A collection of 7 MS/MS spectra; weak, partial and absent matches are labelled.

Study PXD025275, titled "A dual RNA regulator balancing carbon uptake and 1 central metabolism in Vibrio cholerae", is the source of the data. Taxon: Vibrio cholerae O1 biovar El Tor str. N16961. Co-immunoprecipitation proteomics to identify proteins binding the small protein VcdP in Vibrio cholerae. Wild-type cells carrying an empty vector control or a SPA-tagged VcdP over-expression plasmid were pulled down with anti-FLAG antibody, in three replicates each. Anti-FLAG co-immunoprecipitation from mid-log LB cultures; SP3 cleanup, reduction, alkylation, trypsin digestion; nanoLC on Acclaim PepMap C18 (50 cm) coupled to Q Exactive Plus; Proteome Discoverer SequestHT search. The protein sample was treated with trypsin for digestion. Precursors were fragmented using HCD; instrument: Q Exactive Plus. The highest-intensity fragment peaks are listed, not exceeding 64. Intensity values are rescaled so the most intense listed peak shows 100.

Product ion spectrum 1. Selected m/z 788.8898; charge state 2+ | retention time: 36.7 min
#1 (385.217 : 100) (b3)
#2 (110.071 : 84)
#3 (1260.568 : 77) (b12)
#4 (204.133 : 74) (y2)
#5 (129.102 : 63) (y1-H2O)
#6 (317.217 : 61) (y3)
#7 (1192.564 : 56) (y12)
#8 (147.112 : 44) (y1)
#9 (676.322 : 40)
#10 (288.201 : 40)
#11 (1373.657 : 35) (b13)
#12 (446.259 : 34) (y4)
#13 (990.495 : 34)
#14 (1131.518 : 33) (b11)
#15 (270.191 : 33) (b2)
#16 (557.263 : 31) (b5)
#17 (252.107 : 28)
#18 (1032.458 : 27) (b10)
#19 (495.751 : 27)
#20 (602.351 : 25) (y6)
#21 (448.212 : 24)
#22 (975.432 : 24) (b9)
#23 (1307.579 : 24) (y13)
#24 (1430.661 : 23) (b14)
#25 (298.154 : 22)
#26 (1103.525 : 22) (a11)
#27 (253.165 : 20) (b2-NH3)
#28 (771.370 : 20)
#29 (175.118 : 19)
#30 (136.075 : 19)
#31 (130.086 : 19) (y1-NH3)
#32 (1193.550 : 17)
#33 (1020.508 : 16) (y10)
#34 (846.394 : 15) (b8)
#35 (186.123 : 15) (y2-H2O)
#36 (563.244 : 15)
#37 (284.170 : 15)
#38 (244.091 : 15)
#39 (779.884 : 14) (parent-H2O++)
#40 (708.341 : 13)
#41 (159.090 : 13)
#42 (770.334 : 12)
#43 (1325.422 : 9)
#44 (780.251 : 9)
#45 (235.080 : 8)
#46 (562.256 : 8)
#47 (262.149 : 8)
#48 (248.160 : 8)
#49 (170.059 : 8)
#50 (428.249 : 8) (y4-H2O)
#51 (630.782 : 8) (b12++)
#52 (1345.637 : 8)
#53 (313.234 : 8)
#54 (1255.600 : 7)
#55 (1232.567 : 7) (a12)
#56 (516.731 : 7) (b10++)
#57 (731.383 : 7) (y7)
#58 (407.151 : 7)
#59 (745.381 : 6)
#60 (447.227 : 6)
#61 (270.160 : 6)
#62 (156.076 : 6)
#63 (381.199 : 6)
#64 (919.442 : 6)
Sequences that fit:
- LRN(deam)GDTTSEGVELGK (0.98)

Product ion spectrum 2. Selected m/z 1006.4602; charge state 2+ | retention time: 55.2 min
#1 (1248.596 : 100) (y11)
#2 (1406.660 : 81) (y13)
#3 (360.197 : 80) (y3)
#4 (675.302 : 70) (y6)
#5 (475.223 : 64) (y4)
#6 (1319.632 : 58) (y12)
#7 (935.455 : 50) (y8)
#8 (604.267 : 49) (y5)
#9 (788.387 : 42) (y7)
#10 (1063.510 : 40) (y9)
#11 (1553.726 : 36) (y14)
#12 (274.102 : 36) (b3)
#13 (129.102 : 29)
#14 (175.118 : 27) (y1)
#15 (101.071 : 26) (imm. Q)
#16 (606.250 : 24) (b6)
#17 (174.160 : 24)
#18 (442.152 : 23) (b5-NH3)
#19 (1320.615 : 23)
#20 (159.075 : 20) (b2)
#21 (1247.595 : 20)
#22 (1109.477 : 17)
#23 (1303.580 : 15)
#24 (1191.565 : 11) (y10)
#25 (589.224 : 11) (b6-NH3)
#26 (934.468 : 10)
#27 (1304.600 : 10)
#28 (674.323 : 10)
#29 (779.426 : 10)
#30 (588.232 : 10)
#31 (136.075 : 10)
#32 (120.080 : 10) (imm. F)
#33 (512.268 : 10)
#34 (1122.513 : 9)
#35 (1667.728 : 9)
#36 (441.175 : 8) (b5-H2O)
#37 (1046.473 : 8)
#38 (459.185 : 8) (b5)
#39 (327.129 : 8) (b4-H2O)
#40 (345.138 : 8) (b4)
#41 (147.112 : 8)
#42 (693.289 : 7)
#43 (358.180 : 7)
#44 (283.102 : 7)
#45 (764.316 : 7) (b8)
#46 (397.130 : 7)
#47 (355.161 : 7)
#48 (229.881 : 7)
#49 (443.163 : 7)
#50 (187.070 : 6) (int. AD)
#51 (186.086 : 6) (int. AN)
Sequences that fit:
- SADANFSAGQQFLAEN(deam)GQR (0.99)

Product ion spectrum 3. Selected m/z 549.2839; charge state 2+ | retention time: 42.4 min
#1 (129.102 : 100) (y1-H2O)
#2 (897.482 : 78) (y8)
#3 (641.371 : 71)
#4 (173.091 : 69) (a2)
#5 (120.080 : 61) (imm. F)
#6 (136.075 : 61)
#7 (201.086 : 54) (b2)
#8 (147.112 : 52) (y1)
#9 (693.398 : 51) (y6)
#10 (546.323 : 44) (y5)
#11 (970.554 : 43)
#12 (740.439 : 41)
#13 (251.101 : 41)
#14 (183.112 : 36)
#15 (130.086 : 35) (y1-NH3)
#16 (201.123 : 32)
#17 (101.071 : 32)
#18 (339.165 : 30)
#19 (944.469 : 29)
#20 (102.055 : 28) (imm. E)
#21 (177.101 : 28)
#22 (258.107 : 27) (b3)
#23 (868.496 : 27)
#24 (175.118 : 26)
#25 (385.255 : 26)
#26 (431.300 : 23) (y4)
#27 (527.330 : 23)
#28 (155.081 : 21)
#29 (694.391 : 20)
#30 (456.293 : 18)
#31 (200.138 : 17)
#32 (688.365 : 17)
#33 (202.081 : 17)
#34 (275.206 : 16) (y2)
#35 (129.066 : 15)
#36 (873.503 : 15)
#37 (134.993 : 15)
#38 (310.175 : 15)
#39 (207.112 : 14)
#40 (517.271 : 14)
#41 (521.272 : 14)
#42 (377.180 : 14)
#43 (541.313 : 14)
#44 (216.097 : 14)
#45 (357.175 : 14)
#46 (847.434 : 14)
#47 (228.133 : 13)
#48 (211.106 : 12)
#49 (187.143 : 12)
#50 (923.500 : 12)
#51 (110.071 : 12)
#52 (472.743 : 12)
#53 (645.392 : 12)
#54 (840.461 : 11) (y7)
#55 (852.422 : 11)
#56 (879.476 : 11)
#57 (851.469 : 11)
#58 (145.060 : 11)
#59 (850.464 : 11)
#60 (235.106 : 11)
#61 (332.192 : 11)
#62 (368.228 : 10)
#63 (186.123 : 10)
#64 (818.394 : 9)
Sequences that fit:
- AEGFFN(deam)GVKK (0.98)

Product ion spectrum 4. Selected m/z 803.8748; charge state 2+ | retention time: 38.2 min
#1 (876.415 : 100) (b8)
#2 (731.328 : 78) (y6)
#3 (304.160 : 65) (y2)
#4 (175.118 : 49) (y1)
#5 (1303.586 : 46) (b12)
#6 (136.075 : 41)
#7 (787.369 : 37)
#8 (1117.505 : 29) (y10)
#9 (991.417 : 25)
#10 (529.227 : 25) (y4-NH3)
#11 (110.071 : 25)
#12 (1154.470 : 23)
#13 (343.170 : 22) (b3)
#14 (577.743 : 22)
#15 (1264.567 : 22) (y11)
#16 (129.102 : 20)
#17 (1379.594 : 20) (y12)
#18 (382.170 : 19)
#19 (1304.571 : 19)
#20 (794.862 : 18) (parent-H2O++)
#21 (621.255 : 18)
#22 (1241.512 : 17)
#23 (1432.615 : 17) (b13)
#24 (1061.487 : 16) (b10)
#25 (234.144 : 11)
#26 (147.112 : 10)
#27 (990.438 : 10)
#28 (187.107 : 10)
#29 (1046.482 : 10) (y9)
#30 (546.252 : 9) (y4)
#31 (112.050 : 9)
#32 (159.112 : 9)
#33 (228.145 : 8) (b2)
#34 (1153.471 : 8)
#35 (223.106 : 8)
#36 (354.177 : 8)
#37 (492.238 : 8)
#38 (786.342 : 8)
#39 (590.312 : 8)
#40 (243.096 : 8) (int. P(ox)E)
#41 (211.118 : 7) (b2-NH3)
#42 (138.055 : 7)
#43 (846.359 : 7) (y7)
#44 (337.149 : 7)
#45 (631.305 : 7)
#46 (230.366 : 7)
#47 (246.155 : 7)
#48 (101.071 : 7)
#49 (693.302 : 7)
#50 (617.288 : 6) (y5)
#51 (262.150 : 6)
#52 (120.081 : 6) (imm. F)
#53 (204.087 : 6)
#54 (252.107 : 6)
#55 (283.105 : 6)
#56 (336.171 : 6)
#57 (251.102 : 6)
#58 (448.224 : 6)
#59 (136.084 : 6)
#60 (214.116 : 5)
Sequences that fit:
- ARDFASIDNAP(ox)EER (0.75)

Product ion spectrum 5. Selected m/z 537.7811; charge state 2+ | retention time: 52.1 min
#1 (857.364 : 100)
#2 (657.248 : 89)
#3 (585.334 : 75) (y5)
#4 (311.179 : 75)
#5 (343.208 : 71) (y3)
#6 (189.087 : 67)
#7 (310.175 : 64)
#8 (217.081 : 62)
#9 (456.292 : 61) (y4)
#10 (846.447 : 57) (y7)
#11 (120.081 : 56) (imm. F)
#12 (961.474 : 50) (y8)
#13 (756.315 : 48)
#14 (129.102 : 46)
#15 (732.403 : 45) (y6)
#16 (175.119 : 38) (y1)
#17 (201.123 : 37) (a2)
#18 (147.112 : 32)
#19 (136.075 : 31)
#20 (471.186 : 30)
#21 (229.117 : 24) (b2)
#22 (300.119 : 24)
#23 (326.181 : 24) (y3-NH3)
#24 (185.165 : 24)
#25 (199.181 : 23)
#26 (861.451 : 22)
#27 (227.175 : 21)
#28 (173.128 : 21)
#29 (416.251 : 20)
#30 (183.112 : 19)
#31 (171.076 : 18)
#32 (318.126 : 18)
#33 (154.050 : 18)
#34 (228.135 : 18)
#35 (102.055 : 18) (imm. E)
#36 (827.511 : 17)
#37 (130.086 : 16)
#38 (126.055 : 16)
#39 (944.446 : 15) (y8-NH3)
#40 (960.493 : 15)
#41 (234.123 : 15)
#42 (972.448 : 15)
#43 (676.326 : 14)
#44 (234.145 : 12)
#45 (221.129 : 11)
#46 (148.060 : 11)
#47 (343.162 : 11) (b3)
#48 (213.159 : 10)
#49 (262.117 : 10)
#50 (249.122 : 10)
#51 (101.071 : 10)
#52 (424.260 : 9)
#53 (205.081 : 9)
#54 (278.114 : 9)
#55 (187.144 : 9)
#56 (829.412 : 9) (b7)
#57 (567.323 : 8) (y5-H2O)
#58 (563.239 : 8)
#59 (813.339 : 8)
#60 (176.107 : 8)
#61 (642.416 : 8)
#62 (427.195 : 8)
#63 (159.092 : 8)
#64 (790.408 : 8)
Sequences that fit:
- IN(deam)NFEIPAR (0.98)

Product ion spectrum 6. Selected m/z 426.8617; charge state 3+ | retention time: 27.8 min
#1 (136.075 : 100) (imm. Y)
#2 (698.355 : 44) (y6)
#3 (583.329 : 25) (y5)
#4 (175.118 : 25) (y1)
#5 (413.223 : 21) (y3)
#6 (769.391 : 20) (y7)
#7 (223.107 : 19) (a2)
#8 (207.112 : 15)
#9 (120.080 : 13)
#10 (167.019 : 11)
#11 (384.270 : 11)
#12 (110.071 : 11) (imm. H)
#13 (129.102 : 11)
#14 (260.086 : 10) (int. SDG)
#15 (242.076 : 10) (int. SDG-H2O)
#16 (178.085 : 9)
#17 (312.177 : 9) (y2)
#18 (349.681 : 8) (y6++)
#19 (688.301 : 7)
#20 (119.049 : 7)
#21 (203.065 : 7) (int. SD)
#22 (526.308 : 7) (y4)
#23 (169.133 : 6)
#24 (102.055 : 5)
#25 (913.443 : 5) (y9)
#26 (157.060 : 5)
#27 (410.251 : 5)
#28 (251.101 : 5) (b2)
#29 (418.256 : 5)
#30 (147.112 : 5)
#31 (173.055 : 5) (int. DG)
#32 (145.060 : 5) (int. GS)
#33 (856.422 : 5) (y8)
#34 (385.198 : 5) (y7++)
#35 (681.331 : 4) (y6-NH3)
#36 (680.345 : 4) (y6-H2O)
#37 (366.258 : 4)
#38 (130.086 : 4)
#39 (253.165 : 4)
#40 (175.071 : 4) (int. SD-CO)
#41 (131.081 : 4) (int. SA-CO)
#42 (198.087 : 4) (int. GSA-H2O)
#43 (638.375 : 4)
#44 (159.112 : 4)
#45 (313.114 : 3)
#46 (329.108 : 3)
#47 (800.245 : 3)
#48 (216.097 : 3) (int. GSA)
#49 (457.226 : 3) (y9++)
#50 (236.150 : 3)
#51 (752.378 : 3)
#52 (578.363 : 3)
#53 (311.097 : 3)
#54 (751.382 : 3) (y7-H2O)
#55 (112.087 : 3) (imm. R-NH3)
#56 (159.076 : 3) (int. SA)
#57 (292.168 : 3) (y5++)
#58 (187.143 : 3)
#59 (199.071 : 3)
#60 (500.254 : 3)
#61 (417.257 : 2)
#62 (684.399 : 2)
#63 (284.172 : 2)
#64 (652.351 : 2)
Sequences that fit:
- YSDGSAN(deam)GLTHR (0.99)

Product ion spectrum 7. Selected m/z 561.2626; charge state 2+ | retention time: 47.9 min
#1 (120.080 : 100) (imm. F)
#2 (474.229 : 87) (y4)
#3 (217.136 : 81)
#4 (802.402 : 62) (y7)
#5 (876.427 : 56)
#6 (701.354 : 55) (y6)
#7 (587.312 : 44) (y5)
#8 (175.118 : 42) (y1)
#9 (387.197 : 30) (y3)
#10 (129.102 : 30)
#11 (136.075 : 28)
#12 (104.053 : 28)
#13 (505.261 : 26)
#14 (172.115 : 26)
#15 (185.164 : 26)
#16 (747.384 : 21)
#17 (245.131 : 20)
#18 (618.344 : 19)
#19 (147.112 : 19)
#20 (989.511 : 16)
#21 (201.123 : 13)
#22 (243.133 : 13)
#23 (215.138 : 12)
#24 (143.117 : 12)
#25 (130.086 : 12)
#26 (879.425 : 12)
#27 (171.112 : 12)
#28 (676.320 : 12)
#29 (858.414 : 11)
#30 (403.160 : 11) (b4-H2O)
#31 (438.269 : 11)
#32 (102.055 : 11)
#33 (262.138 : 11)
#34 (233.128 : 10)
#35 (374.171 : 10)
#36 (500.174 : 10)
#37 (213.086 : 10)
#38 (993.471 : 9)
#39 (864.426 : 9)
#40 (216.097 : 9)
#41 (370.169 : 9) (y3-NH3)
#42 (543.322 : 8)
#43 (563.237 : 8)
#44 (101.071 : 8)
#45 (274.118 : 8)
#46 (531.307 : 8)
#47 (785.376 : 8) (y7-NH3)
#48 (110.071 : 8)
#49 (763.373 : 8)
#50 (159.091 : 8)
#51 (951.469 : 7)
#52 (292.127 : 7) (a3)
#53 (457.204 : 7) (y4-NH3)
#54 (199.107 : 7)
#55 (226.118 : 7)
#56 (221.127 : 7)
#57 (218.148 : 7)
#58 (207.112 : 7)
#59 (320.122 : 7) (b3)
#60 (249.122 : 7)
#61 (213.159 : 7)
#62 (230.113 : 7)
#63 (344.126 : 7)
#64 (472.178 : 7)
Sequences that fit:
- N(deam)GFTNISPDR (0.98)